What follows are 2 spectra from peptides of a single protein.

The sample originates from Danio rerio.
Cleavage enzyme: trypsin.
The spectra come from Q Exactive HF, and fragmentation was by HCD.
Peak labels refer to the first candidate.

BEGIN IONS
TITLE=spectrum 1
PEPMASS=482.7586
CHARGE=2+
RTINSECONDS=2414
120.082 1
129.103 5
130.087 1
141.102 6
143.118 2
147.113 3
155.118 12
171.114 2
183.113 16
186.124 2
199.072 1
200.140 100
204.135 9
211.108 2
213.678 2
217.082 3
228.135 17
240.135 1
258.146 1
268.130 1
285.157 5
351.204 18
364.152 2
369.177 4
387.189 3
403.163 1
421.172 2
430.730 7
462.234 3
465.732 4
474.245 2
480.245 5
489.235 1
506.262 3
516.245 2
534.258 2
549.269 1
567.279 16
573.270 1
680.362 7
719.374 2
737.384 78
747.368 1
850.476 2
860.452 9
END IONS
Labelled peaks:
147.113  y1
204.135  y2
351.204  y3
480.245  y4
567.279  y5
680.362  y6
737.384  y7
850.476  y8
228.135  b2
285.157  b3
129.103  y1-H2O
130.087  y1-NH3
186.124  y2-H2O
462.234  y4-H2O
549.269  y5-H2O
719.374  y7-H2O
211.108  b2-NH3
268.130  b3-NH3
200.140  a2
474.245  parent-NH3++
143.118  int IG-CO
171.114  int IG
199.072  int SE-H2O
217.082  int SE
240.135  int GLS-H2O
258.146  int GLS
364.152  int SEF
387.189  int GLSE
421.172  int SEFG
120.082  imm F
Proposed sequence: NIGLSEFGK
Certainty: very high, 99%
Also possible: none close

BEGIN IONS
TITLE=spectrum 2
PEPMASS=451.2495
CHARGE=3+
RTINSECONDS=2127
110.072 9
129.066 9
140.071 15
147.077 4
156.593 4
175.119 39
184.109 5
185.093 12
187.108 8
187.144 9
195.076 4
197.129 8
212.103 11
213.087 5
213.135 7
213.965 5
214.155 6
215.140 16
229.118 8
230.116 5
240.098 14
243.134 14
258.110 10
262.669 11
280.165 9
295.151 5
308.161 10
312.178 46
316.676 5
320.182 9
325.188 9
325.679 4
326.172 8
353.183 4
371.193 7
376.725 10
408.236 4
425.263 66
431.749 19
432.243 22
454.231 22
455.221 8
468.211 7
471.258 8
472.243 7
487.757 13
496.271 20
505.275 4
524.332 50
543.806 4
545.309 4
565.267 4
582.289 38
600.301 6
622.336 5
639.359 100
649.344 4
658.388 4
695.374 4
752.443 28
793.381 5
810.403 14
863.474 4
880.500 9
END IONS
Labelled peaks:
175.119  y1
312.178  y2
156.593  y2++
425.263  y3
213.135  y3++
524.332  y4
262.669  y4++
639.359  y5
320.182  y5++
752.443  y6
376.725  y6++
880.500  y7
505.275  y8++
230.116  b2
472.243  b4
600.301  b5
295.151  y2-NH3
408.236  y3-NH3
622.336  y5-NH3
863.474  y7-NH3
431.749  y7-H2O++
432.243  y7-NH3++
496.271  y8-H2O++
212.103  b2-H2O
213.087  b2-NH3
325.188  b3-H2O
326.172  b3-NH3
454.231  b4-H2O
582.289  b5-H2O
695.374  b6-H2O
810.403  b7-H2O
187.144  int TL-CO
197.129  int TL-H2O
215.140  int TL
229.118  int ID
240.098  int EQ-H2O
243.134  int LE
258.110  int EQ
353.183  int LEQ-H2O
371.193  int LEQ
110.072  imm H
Proposed sequence: QTLEQIDVIHR
Certainty: very high, 99%
Also possible: none close

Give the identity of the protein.
Dipeptidase (dpep1, F1QFU9).

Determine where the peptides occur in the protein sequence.
QTLEQIDVIHR (100-110), NIGLSEFGK (192-200).

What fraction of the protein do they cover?
20 of 414 residues (5%).